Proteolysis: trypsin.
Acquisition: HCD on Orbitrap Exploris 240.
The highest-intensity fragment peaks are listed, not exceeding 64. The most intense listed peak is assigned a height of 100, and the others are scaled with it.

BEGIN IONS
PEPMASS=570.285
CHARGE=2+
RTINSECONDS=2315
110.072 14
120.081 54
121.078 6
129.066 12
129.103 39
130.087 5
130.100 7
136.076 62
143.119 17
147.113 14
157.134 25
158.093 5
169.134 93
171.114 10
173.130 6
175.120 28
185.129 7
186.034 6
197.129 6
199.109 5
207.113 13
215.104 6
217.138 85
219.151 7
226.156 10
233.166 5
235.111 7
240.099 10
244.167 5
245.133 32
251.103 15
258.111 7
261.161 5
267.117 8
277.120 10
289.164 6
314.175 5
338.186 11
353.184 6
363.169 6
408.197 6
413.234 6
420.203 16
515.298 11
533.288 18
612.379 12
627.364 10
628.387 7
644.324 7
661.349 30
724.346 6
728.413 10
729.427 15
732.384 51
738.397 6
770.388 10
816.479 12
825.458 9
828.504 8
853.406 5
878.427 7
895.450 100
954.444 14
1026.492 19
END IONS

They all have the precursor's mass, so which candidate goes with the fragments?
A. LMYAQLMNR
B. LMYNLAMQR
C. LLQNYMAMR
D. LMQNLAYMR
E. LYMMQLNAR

LMYAQLMNR (A).

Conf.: highly likely, 90%
Ions assigned: 175.120 (y1); 289.164 (y2); 420.203 (y3); 533.288 (y4); 661.349 (y5); 732.384 (y6); 895.450 (y7); 1026.492 (y8); 245.133 (b2); 408.197 (b3); 158.093 (y1-NH3); 644.324 (y5-NH3); 878.427 (y7-NH3); 217.138 (a2); 207.113 (internal-YA-CO); 235.111 (internal-YA); 363.169 (internal-YAQ); 136.076 (imm. Y)